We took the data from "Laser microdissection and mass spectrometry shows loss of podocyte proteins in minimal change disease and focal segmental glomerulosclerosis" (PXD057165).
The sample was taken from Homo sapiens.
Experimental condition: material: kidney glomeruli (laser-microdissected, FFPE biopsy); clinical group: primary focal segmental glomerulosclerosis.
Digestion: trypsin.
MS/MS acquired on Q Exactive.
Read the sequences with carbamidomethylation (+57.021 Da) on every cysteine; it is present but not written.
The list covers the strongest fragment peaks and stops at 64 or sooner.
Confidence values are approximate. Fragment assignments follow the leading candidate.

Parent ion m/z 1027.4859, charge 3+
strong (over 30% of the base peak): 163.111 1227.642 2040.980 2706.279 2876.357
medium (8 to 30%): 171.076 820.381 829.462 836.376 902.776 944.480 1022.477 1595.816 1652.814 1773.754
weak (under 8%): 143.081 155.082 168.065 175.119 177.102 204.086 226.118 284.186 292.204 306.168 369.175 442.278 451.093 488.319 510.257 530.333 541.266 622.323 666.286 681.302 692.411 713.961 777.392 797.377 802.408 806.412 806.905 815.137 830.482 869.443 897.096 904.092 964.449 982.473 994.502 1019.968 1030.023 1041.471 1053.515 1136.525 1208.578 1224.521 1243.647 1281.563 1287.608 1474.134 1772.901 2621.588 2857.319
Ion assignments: 175.119 [y_1], 488.319 [y_4], 692.411 [y_6], 829.462 [y_7], 944.480 [y_8], 1227.642 [y_11], 1595.816 [y_15], 1652.814 [y_16], 2040.980 [y_20], 2706.279 [y_27], 2876.357 [y_29], 1281.563 [b_14], 1022.477 [b_11-H2O], 177.102 [a_2], 143.081 [P[Oxidation]G-CO internal], 155.082 [GP internal], 171.076 [P[Oxidation]G internal], 369.175 [PP[Oxidation]GT internal]
First choice: GFP[Oxidation]GP[Oxidation]P[Oxidation]GPDGLPGSM[Oxidation]GPP[Oxidation]GTPSVDHGFLVTR
Match confidence: 0.20
Other contenders: GFP[Oxidation]GP[Oxidation]P[Oxidation]GPDGLP[Oxidation]GSMGPPGTP[Oxidation]SVDHGFLVTR - 0.10; anything else - 0.70